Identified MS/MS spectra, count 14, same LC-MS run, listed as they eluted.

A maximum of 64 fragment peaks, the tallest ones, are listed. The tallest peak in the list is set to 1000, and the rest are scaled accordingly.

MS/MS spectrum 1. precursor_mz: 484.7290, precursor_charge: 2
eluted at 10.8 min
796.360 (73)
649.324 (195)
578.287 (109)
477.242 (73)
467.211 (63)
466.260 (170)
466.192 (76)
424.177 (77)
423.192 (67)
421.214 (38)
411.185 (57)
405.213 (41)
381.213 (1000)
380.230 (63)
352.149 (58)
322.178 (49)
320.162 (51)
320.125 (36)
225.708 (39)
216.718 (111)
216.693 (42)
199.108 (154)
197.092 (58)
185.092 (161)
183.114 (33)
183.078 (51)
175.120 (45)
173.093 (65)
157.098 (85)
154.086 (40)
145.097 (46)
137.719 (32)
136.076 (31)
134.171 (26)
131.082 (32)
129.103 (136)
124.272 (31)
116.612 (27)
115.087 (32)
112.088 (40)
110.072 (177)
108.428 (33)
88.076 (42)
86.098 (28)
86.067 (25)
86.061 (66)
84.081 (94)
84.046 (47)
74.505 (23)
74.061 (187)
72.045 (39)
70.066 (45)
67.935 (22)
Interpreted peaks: 175.120 -> y1+ +R, 477.242 -> y5+, 578.287 -> y6+ +T, 649.324 -> y7+ +A, 796.360 -> y8+ +M[+15.9949], 173.093 -> b2+ +AT, 320.125 -> b3+ +M[+15.9949], 145.097 -> a2+, 74.061 -> immonium T, 112.088 -> immonium R-NH3
Possible identities:
1. ATM[+15.9949]ATSGSAR (confidence 90%)

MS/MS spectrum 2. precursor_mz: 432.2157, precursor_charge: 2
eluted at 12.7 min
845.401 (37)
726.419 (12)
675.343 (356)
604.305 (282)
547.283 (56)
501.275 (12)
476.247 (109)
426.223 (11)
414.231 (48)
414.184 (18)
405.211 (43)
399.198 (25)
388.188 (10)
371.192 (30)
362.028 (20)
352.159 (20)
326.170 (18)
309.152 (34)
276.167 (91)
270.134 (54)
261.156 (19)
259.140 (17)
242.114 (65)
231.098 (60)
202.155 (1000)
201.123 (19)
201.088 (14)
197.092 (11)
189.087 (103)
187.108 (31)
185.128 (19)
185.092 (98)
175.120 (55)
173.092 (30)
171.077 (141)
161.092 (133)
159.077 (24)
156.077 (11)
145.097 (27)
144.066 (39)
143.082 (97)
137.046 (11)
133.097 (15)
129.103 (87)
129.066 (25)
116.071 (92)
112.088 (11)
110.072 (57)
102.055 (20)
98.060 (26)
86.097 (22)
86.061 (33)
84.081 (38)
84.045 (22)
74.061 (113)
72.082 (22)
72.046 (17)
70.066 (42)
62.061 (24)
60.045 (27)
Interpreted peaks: 175.120 -> y1+ +R, 276.167 -> y2+ +T, 405.211 -> y3+ +E, 476.247 -> y4+ +A, 547.283 -> y5+ +A, 604.305 -> y6+ +G, 675.343 -> y7+ +A, 189.087 -> b2+ +ST, 388.188 -> b5+ +AGA, 259.140 -> y2-NH3+, 171.077 -> b2-H2O+, 242.114 -> b3-H2O+, 60.045 -> a1+, 161.092 -> a2+, 74.061 -> immonium T, 84.045 -> immonium E-H2O, 102.055 -> immonium E, 112.088 -> immonium R-NH3
Possible identities:
1. STAGAAETR (confidence 99%)

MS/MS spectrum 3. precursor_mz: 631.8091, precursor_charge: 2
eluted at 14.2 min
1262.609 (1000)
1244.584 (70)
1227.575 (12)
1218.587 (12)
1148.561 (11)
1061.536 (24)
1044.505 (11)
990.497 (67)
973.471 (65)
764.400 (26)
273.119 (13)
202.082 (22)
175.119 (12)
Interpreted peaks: 175.119 -> y1+ +R, 764.400 -> y7+, 990.497 -> y9+ +PE, 1061.536 -> y10+ +A, 1148.561 -> y11+ +S, 202.082 -> b2+ +NS, 273.119 -> b3+ +A, 973.471 -> y9-NH3+, 1044.505 -> y10-NH3+, 1262.609 -> p+
Possible identities:
1. NSAPESASRTSR (confidence 90%)

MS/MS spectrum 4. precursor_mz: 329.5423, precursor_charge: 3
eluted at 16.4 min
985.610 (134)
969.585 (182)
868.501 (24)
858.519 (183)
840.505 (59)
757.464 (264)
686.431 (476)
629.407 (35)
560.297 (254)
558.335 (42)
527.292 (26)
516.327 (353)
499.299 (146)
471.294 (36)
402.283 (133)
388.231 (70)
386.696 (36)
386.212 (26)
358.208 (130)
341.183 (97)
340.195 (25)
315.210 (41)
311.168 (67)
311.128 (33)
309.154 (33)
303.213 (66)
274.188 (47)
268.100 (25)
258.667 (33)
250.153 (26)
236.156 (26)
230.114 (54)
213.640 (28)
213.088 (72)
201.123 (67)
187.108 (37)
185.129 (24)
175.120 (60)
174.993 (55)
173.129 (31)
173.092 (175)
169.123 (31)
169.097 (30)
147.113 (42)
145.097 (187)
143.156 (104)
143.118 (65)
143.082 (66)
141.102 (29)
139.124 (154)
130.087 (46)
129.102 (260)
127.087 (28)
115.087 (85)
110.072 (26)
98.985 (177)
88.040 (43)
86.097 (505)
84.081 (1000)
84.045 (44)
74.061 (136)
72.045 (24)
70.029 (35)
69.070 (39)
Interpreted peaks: 147.113 -> y1+ +K, 74.061 -> y1++, 303.213 -> y2+ +R, 402.283 -> y3+ +V, 516.327 -> y4+ +N, 258.667 -> y4++, 629.407 -> y5+ +I, 315.210 -> y5++, 686.431 -> y6+ +G, 757.464 -> y7+ +A, 858.519 -> y8+ +T, 358.208 -> b4+, 471.294 -> b5+ +I, 840.505 -> b8+ +NVR, 129.102 -> y1-H2O+, 130.087 -> y1-NH3+, 499.299 -> y4-NH3+, 250.153 -> y4-NH3++, 340.195 -> b4-H2O+, 341.183 -> b4-NH3+, 145.097 -> int TA-CO, 173.092 -> int TA, 230.114 -> int TAG, 84.081 -> immonium K-NH3, 86.097 -> immonium L/I
Possible identities:
1. KTAGINVRK (confidence 99%)

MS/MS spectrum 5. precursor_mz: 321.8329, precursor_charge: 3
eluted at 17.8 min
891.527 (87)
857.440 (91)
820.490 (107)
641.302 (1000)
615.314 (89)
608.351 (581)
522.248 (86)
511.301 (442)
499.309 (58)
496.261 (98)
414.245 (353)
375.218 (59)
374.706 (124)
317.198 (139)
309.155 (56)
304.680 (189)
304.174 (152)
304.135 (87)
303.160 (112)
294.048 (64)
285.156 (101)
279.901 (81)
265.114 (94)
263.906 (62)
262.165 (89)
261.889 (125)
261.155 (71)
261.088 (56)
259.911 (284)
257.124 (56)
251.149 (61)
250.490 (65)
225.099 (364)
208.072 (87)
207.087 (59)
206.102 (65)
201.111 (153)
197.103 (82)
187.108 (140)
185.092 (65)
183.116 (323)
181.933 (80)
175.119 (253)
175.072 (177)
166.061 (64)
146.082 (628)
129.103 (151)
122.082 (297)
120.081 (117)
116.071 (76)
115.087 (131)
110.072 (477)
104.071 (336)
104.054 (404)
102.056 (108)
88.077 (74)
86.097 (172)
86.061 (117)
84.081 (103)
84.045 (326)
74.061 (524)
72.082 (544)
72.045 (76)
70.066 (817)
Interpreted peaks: 175.119 -> y1+ +R, 317.198 -> y3+ +AA, 414.245 -> y4+ +P, 511.301 -> y5+ +P, 608.351 -> y6+ +P, 304.680 -> y6++, 70.066 -> immonium P, 104.054 -> immonium M, 110.072 -> immonium H
Possible identities:
1. MSHPPPAAR (confidence 99%)

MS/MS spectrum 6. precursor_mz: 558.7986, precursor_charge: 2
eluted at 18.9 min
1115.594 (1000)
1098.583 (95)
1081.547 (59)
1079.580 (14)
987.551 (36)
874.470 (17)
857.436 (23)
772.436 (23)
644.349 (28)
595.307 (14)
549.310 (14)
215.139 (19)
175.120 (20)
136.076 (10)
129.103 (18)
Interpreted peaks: 175.120 -> y1+ +R, 874.470 -> y7+, 987.551 -> y8+ +I, 595.307 -> y5-NH3+, 857.436 -> y7-NH3+, 215.139 -> a2+, 136.076 -> immonium Y
Possible identities:
1. EIYVHRSGR (confidence 90%)

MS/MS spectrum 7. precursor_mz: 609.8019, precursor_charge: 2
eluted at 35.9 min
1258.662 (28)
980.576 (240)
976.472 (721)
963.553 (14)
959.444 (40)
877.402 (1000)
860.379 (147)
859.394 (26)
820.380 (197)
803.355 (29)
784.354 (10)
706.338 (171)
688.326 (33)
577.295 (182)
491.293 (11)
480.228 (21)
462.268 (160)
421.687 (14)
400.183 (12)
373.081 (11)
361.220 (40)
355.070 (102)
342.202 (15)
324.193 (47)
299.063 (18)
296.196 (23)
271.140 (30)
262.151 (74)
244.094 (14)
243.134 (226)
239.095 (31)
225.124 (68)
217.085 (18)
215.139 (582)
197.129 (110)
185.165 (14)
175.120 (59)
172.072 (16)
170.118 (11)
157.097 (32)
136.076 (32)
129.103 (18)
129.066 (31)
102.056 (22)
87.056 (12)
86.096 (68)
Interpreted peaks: 175.120 -> y1+ +R, 262.151 -> y2+ +S, 361.220 -> y3+ +V, 462.268 -> y4+ +T, 577.295 -> y5+ +D, 706.338 -> y6+ +E, 820.380 -> y7+ +N, 877.402 -> y8+ +G, 976.472 -> y9+ +V, 243.134 -> b2+ +EI, 342.202 -> b3+ +V, 688.326 -> y6-H2O+, 803.355 -> y7-NH3+, 859.394 -> y8-H2O+, 860.379 -> y8-NH3+, 959.444 -> y9-NH3+, 480.228 -> y9-NH3++, 225.124 -> b2-H2O+, 324.193 -> b3-H2O+, 102.056 -> a1+, 215.139 -> a2+, 129.103 -> int VG-CO, 157.097 -> int VG, 172.072 -> int GN, 244.094 -> int NE, 271.140 -> int VGN, 400.183 -> int VGNE, 86.096 -> immonium L/I, 87.056 -> immonium N
Possible identities:
1. EIVGNEDTVSR (confidence 99%)

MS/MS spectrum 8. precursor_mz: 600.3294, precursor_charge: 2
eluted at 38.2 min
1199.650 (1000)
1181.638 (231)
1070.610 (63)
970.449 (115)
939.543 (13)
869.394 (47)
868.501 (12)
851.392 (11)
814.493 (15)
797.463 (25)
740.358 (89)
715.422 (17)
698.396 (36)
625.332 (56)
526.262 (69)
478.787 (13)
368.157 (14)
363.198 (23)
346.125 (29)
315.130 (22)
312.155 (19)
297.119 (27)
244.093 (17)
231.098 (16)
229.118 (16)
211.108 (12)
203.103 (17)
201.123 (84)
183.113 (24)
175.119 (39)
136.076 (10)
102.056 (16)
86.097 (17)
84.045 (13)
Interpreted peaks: 175.119 -> y1+ +R, 715.422 -> y6+, 814.493 -> y7+ +V, 478.787 -> y9++ +AA, 1070.610 -> y10+ +N, 244.093 -> b2+ +EN, 315.130 -> b3+ +A, 698.396 -> y6-NH3+, 797.463 -> y7-NH3+, 868.501 -> y8-NH3+, 939.543 -> y9-NH3+, 297.119 -> b3-H2O+, 368.157 -> b4-H2O+, 102.056 -> a1+, 1199.650 -> p+, 84.045 -> immonium E-H2O
Possible identities:
1. ENAAVDVVRAR (confidence 90%)
Likely co-fragmented peptide: EVTEDVYTSR (2+), giving 229.118 -> b2+, 363.198 -> y3+, 526.262 -> y4+, 625.332 -> y5+, 740.358 -> y6+, 970.449 -> y8+

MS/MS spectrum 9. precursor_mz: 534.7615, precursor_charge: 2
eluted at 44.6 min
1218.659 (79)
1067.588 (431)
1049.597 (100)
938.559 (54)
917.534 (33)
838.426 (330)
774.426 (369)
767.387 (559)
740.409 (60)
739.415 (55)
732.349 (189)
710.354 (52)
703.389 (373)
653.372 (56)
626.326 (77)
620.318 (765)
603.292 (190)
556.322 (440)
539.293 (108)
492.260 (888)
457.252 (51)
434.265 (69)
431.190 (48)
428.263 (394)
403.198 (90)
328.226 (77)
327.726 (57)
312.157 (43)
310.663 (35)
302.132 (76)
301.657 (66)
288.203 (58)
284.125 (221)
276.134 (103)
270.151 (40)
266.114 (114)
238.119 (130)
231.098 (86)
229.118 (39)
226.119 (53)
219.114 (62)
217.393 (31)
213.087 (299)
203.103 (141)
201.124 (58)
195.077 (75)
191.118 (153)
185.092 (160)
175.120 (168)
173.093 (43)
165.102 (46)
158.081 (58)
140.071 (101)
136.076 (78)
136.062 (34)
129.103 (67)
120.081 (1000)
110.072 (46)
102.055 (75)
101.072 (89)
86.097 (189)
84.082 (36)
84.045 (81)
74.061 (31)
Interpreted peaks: 175.120 -> y1+ +R, 288.203 -> y2+ +L, 492.260 -> y4+ +GM[+15.9949], 620.318 -> y5+ +Q, 310.663 -> y5++, 767.387 -> y6+ +F, 838.426 -> y7+ +A, 231.098 -> b2+ +ET, 302.132 -> b3+ +A, 428.263 -> y4-CH4SO+, 238.119 -> y4-NH3++, 556.322 -> y5-CH4SO+, 603.292 -> y5-NH3+, 703.389 -> y6-CH4SO+, 774.426 -> y7-CH4SO+, 213.087 -> b2-H2O+, 284.125 -> b3-H2O+, 431.190 -> b4-H2O+, 102.055 -> a1+, 203.103 -> a2+, 173.093 -> int TA, 191.118 -> int AF-CO, 219.114 -> int AF, 276.134 -> int FQ, 74.061 -> immonium T, 84.045 -> immonium E-H2O, 86.097 -> immonium L/I, 101.072 -> immonium Q, 120.081 -> immonium F
Possible identities:
1. ETAFQGM[+15.9949]LR (confidence 99%)

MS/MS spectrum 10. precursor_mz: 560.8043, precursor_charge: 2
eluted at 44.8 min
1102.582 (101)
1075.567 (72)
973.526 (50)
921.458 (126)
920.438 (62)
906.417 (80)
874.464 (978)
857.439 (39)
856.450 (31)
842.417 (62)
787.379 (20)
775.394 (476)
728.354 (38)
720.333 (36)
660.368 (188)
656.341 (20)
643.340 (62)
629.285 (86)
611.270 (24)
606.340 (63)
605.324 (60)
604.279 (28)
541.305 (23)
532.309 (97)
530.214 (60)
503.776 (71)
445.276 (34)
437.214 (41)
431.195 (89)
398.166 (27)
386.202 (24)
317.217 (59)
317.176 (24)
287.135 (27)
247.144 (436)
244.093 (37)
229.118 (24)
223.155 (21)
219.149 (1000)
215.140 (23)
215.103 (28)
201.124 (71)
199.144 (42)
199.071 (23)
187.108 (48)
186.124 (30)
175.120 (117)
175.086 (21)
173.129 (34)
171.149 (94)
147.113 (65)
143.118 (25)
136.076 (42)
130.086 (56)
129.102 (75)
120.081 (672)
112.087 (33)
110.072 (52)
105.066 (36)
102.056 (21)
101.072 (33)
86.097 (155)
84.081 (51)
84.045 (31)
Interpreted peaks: 147.113 -> y1+ +K, 317.217 -> y3+ +AV, 445.276 -> y4+ +Q, 532.309 -> y5+ +S, 660.368 -> y6+ +Q, 775.394 -> y7+ +D, 874.464 -> y8+ +V, 973.526 -> y9+ +V, 247.144 -> b2+ +FV, 129.102 -> y1-H2O+, 130.086 -> y1-NH3+, 643.340 -> y6-NH3+, 856.450 -> y8-H2O+, 857.439 -> y8-NH3+, 219.149 -> a2+, 171.149 -> int VV-CO, 187.108 -> int VD-CO, 199.144 -> int VV, 215.103 -> int VD, 244.093 -> int DQ, 287.135 -> int SQA, 386.202 -> int SQAV, 84.045 -> immonium Q-NH3, 84.081 -> immonium K-NH3, 101.072 -> immonium Q, 120.081 -> immonium F
Possible identities:
1. FVVDQSQAVK (confidence 99%)

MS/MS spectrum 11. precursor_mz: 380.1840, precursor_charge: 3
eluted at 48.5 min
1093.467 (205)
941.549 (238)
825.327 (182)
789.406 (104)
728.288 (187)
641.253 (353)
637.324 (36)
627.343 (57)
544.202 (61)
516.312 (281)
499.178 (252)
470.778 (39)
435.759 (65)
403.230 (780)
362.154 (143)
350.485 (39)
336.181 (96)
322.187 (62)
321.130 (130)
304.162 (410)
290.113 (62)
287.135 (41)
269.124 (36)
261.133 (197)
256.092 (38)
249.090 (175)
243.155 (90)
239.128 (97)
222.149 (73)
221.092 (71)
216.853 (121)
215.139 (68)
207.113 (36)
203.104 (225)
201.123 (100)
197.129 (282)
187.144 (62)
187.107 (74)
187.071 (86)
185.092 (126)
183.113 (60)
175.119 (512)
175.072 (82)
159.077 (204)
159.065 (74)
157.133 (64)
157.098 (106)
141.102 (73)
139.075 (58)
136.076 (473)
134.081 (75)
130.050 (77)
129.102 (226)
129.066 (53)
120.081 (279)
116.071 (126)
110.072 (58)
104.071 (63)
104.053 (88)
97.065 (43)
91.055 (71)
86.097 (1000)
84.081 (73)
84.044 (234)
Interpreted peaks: 175.119 -> y1+ +R, 304.162 -> y2+ +E, 403.230 -> y3+ +V, 516.312 -> y4+ +L, 789.406 -> y7+ +GSE, 187.071 -> b2+ +DA, 287.135 -> y2-NH3+, 627.343 -> y5-H2O+, 159.077 -> a2+, 84.044 -> immonium E-H2O, 86.097 -> immonium L/I, 136.076 -> immonium Y
Possible identities:
1. DAYGSELVER (confidence 99%)

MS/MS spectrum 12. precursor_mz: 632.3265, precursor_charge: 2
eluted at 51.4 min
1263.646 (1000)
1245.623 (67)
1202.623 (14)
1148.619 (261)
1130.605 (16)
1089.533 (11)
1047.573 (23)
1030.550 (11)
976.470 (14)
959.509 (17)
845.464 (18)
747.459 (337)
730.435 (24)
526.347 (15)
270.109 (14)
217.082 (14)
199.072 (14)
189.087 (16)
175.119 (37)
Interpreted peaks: 175.119 -> y1+ +R, 747.459 -> y6+, 1047.573 -> y9+ +AND, 1148.619 -> y10+ +T, 217.082 -> b2+ +DT, 1089.533 -> b10+, 526.347 -> y4-NH3+, 730.435 -> y6-NH3+, 845.464 -> y7-NH3+, 959.509 -> y8-NH3+, 1030.550 -> y9-NH3+, 1130.605 -> y10-H2O+, 199.072 -> b2-H2O+, 270.109 -> b3-H2O+, 189.087 -> a2+, 1263.646 -> p+
Possible identities:
1. DTANDGFVRLR (confidence 90%)

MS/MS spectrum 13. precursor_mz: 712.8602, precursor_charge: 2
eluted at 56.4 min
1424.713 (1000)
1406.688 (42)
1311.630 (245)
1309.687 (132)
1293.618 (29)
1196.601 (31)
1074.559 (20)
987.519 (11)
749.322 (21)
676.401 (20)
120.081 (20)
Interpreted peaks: 676.401 -> y6+, 1309.687 -> y12+, 749.322 -> b7+, 1293.618 -> b12+, 987.519 -> y9-NH3+, 1074.559 -> y10-NH3+, 1424.713 -> p+, 120.081 -> immonium F
Possible identities:
1. DAFSGRDSSITRL (confidence 90%)

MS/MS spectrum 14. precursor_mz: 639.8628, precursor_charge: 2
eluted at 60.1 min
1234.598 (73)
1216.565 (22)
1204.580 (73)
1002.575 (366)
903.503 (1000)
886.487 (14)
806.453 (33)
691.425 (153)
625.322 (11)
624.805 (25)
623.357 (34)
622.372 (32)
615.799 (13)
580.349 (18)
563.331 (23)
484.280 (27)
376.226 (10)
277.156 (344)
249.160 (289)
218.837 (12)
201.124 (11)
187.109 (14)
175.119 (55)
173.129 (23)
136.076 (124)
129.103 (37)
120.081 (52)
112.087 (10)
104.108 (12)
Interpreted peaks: 175.119 -> y1+ +R, 563.331 -> y4+ +QIF, 691.425 -> y5+ +K, 806.453 -> y6+ +D, 903.503 -> y7+ +P, 1002.575 -> y8+ +V, 277.156 -> b2+ +YI, 376.226 -> b3+ +V, 886.487 -> y7-NH3+, 249.160 -> a2+, 112.087 -> immonium R-NH3, 120.081 -> immonium F, 136.076 -> immonium Y
Possible identities:
1. YIVPDKQIFR (confidence 99%)

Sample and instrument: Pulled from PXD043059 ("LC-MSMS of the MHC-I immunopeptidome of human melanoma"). Organism(s): Homo sapiens. Sample details: extract: MHC class I immunoprecipitated peptides. The peptides went into the measurement without being digested by a protease. The measurements were made on orbitrap.